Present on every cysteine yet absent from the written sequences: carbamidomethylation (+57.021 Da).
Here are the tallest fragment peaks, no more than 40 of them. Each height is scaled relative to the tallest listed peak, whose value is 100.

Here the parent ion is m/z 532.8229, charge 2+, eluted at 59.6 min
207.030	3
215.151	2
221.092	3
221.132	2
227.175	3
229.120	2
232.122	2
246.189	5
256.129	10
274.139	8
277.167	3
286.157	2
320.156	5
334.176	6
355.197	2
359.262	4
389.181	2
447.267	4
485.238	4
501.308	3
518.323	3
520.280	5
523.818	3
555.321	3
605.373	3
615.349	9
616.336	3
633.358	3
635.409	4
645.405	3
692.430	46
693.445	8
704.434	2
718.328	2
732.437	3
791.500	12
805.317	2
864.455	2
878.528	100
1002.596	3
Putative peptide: SVSVGYLLVK, 99%
Molecular formula: C50H85N11O14
Monoisotopic mass: 1063.6277 Da
Mass error: +3.3 ppm
Matched intensity: 69%
Backbone bonds with an ion: 5 of 9
Observed mass: 1063.631 Da
Fragment ions:
int. GY	221.09
int. LL	227.18
b3-H2O	256.13
b3	274.14
int. VGY	320.16
int. GYL	334.18
b4-H2O	355.20
y3	359.26
precursor-H2O^2	523.82
y5	635.41
y6	692.43
y7	791.50
y8	878.53

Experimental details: Species of origin: Oncorhynchus mykiss. Rainbow trout were bath-exposed to Yersinia ruckeri biotype 1 (CSF007-82) or biotype 2 (A7959-11), or mock-exposed to sterile broth, and the posterior intestinal mucosa was sampled to profile proteome changes. Pools of three fish form three biological replicates per group; these runs are the information-dependent acquisition runs at 3 days post exposure. Experimental condition: material: posterior intestinal mucosa; treatment: mock exposure (sterile tryptic soya broth); time: 3 days post exposure; extract: FASP tryptic digest. Cleaved with trypsin. Recorded on TripleTOF 5600.